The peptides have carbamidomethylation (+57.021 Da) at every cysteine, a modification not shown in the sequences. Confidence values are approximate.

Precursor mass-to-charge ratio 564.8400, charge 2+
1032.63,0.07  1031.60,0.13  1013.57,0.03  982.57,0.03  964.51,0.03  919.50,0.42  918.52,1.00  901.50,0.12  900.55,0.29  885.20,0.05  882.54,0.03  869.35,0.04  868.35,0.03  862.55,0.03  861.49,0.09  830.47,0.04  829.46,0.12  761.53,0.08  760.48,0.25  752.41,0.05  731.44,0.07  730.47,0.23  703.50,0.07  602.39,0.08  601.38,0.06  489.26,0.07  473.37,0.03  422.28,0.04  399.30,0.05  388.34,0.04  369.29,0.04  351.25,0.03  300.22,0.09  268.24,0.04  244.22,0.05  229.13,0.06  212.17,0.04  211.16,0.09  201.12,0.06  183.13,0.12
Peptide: PLGTGTLTAGLK
Match probability: 0.90
Mods: none
Chemical formula: C50H89N13O16
Precursor error: +9.2 ppm
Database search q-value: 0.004
Protein's organism: Bdellovibrio bacteriovorus
Neutral mass: 1127.665 Da
Stretches of unproven order: A9-G10
Explained peaks:
1032.63,0.07(y11 M+1)  1031.60,0.13(y11)  1013.57,0.03(y11-H2O)  982.57,0.03(b11)  964.51,0.03(b11-H2O)  919.50,0.42(y10 M+1)  918.52,1.00(y10)  901.50,0.12(n/a)  900.55,0.29(y10-H2O)  885.20,0.05(n/a)  882.54,0.03(n/a)  869.35,0.04(b10)  868.35,0.03(n/a)  862.55,0.03(y9 M+1)  861.49,0.09(y9)  830.47,0.04(n/a)  829.46,0.12(n/a)  761.53,0.08(y8 M+1)  760.48,0.25(y8)  752.41,0.05(n/a)  731.44,0.07(n/a)  730.47,0.23(n/a)  703.50,0.07(y7)  602.39,0.08(y6)  601.38,0.06(n/a)  489.26,0.07(y5)  473.37,0.03(n/a)  422.28,0.04(y9-H2O^2)  399.30,0.05(n/a)  388.34,0.04(y4)  369.29,0.04(b4)  351.25,0.03(b4-H2O)  300.22,0.09(y3-NH3)  268.24,0.04(b3)  244.22,0.05(n/a)  229.13,0.06(n/a)  212.17,0.04(n/a)  211.16,0.09(b2)  201.12,0.06(n/a)  183.13,0.12(a2)

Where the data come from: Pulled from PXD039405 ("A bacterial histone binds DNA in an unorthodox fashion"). The sample: organism: Bdellovibrio bacteriovorus; material: cells; extract: sucrose gradient top fraction (soluble cytosolic proteins); method: LTQ Orbitrap Velos, CID, 120 min stepped gradient. Proteins were digested with trypsin. The peptide ions were fragmented by CID. Fragment masses are of low resolution, good to about 0.5 m/z.